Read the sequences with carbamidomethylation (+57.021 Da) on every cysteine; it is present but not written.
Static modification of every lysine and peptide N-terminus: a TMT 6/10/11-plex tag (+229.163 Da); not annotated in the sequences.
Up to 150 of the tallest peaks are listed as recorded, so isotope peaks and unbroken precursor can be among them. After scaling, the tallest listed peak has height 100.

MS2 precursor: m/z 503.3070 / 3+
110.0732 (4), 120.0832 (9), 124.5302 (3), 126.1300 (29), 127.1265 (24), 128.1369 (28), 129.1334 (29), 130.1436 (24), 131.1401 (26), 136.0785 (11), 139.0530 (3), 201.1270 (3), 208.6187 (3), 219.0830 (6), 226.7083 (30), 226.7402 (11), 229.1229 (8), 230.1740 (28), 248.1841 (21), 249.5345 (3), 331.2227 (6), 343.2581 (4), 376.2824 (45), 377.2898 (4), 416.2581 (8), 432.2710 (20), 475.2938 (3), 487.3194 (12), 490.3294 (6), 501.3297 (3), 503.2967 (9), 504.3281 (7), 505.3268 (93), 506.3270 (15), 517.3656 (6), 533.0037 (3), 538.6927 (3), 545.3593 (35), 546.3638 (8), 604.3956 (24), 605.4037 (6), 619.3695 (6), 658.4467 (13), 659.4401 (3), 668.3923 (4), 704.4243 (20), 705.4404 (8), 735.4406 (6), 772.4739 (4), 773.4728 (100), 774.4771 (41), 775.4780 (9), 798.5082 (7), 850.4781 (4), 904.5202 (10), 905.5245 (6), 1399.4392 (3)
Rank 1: TTLLDMVEK [0.99]
Elemental formula: C61[13C]8H120N12[15N]2O20S | Monoisotopic mass: 1506.8733 Da | Explained intensity: 77% | Cleavages seen: 8 of 8 | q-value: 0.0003 | Residues the ladder does not order: none
Fragment annotation:
ion	m/z
b5	773.4728
y2	505.3268
y1	376.2824
b5 isotope	774.4771
b3	545.3593
reporter	126.1300
reporter	129.1334
whole tag	230.1740
reporter	128.1369
reporter	131.1401
reporter	127.1265
reporter	130.1436
y3	604.3956
b2	432.2710
y2 isotope	506.3270
b4	658.4467
y2-H2O	487.3194
b6	904.5202
b5 2nd isotope	775.4780
b3 isotope	546.3638
int(LD)	229.1229
a3	517.3656
b6 isotope	905.5245
b1	331.2227
y4	735.4406
y3 isotope	605.4037
y1 isotope	377.2898
y5	850.4781
int(LD-CO)	201.1270
b4 isotope	659.4401

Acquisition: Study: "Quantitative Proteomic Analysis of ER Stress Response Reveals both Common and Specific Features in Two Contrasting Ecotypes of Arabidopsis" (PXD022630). The sample was taken from Arabidopsis thaliana. Sample details: material: whole seedlings. The proteins underwent trypsin digestion. The spectra come from Q Exactive, and fragmentation was by HCD.